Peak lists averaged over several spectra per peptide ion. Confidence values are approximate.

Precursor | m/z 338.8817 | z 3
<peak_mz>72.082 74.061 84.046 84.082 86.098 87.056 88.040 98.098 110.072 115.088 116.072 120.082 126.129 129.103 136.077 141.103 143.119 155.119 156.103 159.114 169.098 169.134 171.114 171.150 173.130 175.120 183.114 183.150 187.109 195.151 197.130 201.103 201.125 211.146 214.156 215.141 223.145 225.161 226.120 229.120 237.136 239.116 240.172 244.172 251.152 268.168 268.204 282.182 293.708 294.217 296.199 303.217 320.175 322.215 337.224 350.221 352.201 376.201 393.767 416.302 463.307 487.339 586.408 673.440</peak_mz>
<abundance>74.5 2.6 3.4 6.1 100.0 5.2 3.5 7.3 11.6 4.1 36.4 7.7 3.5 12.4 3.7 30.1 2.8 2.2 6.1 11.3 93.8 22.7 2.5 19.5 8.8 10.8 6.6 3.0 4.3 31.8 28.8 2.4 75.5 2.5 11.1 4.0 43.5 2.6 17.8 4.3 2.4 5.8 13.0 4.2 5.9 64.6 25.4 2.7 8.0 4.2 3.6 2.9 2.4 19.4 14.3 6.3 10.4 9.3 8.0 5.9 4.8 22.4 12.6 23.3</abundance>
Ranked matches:
#1 DIISVALKR [confident]
Modified residues: none | Calculated mass: 1013.6233 Da | Share of listed intensity explained: 37% | Bond coverage: 7 of 8 | Protein match: Oxygen-insensitive NAD(P)H nitroreductase (nfsB, P38489) | Order taken from the database: D1-I2
Labelled peaks: 72.082 [imm(V)], 84.082 [imm(K-NH3)], 86.098 [imm(L/I)], 88.040 [a1], 175.120 [y1], 201.125 [a2], 229.120 [b2], 244.172 [y4^2], 293.708 [y5^2], 303.217 [y2], 337.224 [y6^2], 393.767 [y7^2], 416.302 [y3], 487.339 [y4], 586.408 [y5], 673.440 [y6]

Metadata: Material from Escherichia coli was analysed. Tandem mass spectra were obtained by HCD.